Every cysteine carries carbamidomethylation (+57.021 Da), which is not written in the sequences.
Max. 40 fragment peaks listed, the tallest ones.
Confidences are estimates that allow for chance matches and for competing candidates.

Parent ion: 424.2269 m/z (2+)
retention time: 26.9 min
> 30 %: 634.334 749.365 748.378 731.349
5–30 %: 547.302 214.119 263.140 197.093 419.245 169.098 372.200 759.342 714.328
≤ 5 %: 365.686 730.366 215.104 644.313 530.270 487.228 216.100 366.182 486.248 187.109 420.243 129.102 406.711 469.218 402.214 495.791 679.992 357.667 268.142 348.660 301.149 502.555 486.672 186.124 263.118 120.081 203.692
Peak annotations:
mz,ion
263.140,y2
419.245,y3
547.302,y4
634.334,y5
748.378,y6
214.119,b2
301.149,b3
402.214,y3-NH3
530.270,y4-NH3
730.366,y6-H2O
731.349,y6-NH3
365.686,y6-H2O++
366.182,y6-NH3++
197.093,b2-NH3
186.124,a2
216.100,int SQ
372.200,int SQR
120.081,imm F
Putative IDs:
- VNSQRPF (prob. 0.99)
Precursor mass error: +5.2 ppm | Share of listed intensity explained: 67% | Protein: Sulfite oxidase, mitochondrial (SUOX, P51687) | Residues: 188-194 | Organism: Homo sapiens | Order not fixed by the main ion series: P6-F7

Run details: The origin of the sample is Homo sapiens. Tandem mass spectra were obtained by HCD.